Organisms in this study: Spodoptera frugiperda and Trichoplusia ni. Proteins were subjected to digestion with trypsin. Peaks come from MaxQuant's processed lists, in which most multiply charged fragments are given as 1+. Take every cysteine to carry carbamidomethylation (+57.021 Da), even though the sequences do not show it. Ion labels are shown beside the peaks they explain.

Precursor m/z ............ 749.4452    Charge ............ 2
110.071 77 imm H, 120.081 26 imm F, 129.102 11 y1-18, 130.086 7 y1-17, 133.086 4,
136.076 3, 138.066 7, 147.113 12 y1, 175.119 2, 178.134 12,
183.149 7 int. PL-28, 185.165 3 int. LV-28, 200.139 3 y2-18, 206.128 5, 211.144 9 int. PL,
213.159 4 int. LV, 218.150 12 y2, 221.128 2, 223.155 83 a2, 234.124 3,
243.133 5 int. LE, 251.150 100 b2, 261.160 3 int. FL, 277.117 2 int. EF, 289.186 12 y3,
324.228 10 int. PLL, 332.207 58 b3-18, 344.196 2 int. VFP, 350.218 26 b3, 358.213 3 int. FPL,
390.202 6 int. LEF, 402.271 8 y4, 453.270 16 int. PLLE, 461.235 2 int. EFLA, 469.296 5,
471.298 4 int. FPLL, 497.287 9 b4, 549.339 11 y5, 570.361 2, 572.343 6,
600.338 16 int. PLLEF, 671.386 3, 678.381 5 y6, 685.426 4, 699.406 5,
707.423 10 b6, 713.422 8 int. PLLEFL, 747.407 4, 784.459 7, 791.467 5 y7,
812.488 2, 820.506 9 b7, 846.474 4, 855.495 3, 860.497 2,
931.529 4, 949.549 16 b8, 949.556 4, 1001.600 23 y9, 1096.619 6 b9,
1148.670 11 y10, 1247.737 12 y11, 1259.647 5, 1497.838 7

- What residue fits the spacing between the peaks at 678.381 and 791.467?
  That is a gap of 113.086, so it matches leucine or isoleucine (L/I) (residue mass 113.084).

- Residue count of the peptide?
  The peptide has 13 residues.

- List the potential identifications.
  HLVFPLLEFLAAK [99%]

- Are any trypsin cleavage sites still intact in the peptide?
  Zero.

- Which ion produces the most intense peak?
  The peak at m/z 251.150 comes from b2, that is, the first 2 residues (HL), charge 1+.

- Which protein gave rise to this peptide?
  Eukaryotic translation initiation factor 3 subunit E (SFRICE_000080, A0A2H1X346, Spodoptera frugiperda), residues 19 to 31 (not unique: other genes encoding it, 2).